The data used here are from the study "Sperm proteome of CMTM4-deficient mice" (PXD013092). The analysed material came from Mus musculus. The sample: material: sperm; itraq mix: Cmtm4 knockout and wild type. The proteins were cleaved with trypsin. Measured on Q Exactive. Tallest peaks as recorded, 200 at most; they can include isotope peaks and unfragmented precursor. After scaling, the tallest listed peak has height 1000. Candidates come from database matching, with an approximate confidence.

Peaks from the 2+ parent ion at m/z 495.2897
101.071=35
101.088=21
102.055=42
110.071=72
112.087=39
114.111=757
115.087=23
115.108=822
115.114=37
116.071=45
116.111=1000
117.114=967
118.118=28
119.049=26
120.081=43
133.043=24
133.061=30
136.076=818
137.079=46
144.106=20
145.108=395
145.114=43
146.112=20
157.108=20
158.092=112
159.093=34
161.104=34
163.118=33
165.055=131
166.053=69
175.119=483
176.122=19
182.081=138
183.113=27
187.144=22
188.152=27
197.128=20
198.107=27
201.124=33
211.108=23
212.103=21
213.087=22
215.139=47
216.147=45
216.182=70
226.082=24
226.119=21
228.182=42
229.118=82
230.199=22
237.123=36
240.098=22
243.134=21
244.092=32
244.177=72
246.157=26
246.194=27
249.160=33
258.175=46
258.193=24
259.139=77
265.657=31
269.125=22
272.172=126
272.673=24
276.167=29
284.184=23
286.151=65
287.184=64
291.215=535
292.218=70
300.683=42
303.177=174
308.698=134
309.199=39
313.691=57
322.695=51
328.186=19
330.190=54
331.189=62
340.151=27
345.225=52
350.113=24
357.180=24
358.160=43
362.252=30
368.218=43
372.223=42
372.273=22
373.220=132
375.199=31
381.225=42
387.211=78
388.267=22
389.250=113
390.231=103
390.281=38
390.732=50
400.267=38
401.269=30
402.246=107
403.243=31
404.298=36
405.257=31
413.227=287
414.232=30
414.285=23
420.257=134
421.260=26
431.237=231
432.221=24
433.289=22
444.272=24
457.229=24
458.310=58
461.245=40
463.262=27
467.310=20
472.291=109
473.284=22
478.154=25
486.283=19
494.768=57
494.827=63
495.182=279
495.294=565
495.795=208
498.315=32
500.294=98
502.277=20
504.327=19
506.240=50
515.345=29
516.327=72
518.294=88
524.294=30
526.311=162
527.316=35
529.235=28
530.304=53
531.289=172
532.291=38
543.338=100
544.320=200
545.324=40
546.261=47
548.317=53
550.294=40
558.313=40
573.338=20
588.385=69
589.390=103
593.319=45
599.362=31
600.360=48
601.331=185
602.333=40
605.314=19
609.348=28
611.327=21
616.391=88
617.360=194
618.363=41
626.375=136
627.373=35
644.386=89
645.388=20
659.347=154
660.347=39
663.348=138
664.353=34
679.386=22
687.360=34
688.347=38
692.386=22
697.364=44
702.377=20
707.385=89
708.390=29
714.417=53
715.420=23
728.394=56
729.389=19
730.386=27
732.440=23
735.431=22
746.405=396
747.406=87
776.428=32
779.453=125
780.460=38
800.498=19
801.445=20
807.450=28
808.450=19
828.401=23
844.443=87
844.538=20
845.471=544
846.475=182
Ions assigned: 102.055 imm. E, 112.087 imm. R-NH3, 114.111 reporter ion, 115.108 reporter ion, 115.114 reporter ion, 116.111 reporter ion, 117.114 reporter ion, 118.118 reporter ion 13C, 145.108 cleaved tag, 146.112 cleaved tag 13C, 157.108 y1-H2O, 158.092 y1-NH3, 175.119 y1, 176.122 y1 13C, 216.182 a1, 244.177 b1, 259.139 y2-NH3, 276.167 y2, 340.151 int. EVE-H2O, 345.225 a2, 358.160 int. EVE, 372.223 y3-NH3, 373.220 b2, 389.250 y3, 472.291 b3, 486.283 precursor-H2O 2+, 495.294 precursor 2+, 495.795 precursor 2+ 13C, 518.294 y4, 573.338 a4, 601.331 b4, 602.333 b4 13C, 617.360 y5, 618.363 y5 13C, 714.417 b5, 715.420 b5 13C, 728.394 y6-H2O, 746.405 y6, 747.406 y6 13C
Matches:
#1 [iTRAQ4plex]-VEVELTR, probability 99%
Monoisotopic mass: 988.5675 Da
Intensity explained: 42%
Cleavages seen: 6 of 6
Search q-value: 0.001
From protein: Monocarboxylate transporter 10 (Slc16a10, Q3U9N9)
Precursor neutral mass: 988.565 Da